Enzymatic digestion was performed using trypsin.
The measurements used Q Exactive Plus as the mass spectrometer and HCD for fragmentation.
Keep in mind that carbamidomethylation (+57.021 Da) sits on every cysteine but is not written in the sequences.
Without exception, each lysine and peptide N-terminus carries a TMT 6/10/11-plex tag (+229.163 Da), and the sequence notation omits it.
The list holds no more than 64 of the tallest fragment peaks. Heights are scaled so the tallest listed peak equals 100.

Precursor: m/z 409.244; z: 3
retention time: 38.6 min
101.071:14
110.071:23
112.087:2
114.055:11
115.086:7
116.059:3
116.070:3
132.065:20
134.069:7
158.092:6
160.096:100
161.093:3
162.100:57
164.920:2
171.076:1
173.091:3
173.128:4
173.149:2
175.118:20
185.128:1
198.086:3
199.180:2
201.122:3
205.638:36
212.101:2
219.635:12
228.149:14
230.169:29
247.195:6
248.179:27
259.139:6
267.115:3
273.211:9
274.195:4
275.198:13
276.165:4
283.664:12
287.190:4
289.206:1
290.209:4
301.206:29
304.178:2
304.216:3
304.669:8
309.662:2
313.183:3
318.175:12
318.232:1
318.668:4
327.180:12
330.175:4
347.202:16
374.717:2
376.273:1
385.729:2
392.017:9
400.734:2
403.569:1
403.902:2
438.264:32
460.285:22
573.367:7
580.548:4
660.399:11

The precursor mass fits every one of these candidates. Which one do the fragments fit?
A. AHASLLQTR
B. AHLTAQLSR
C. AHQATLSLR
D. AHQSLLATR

Final answer: D, AHQSLLATR. Matches among the b and y ions: 5 for A, 4 for B, 6 for C and 12 for D.

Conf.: near certain
Fragment matches:
ion	m/z
immonium Q	101.07
immonium H	110.07
immonium R-NH3	112.09
y1-NH3	158.09
y1	175.12
b2^2+	219.64
tag ion	230.17
y2-NH3	259.14
a1	273.21
y2	276.17
b3^2+	283.66
y5^2+	287.19
b1	301.21
b4-H2O^2+	318.18
b4-NH3^2+	318.67
b4^2+	327.18
y3-NH3	330.18
y3	347.20
b5-H2O^2+	374.72
y7-H2O^2+	385.73
prec-NH3^3+	403.57
prec-NH3^3+ isotope	403.90
b2	438.26
y4	460.29
y5	573.37
y6	660.40